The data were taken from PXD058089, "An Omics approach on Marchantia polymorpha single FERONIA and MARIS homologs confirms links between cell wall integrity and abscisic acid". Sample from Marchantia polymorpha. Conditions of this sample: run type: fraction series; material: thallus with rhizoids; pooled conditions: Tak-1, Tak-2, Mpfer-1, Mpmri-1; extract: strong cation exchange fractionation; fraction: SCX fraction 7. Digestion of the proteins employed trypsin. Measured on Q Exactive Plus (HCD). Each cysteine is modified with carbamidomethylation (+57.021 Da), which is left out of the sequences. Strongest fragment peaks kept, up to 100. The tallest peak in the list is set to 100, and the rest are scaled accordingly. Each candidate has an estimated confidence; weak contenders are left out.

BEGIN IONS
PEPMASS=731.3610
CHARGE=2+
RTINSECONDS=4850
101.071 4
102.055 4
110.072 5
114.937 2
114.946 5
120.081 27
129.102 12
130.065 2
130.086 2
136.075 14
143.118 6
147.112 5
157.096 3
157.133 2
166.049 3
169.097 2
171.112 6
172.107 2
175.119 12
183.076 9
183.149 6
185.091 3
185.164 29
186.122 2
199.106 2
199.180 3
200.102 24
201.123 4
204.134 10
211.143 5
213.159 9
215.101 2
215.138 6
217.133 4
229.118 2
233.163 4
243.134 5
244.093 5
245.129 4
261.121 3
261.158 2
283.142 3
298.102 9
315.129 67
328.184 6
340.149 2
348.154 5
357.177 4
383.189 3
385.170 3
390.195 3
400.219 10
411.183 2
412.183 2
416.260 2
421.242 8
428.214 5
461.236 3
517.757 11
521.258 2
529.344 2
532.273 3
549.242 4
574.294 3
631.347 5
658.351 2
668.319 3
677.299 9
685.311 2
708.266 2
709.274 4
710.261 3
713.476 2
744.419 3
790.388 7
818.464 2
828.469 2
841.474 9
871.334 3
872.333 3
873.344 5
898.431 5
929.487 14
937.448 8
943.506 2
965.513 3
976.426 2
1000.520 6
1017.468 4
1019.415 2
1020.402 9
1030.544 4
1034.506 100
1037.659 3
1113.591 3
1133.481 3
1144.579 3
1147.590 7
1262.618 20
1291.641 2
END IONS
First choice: AQDLPFIQNMER, secure
Mods: none | Precursor mass error: -0.5 ppm | Share of listed intensity explained: 56%
Assignments: 175.119 y1 | 549.242 y4 | 677.299 y5 | 790.388 y6 | 937.448 y7 | 1034.506 y8 | 517.757 y8(2+) | 1147.590 y9 | 574.294 y9(2+) | 1262.618 y10 | 200.102 b2 | 315.129 b3 | 428.214 b4 | 183.076 b2-NH3 | 298.102 b3-NH3 | 411.183 b4-NH3 | 172.107 a2 | 400.219 a4 | 183.149 internal LP-CO | 201.123 internal DL-CO | 211.143 internal LP | 217.133 internal PF-CO | 229.118 internal DL | 233.163 internal FI-CO | 244.093 internal QD | 245.129 internal PF | 261.158 internal FI | 357.177 internal QDL | 101.071 immonium Q | 102.055 immonium E | 120.081 immonium F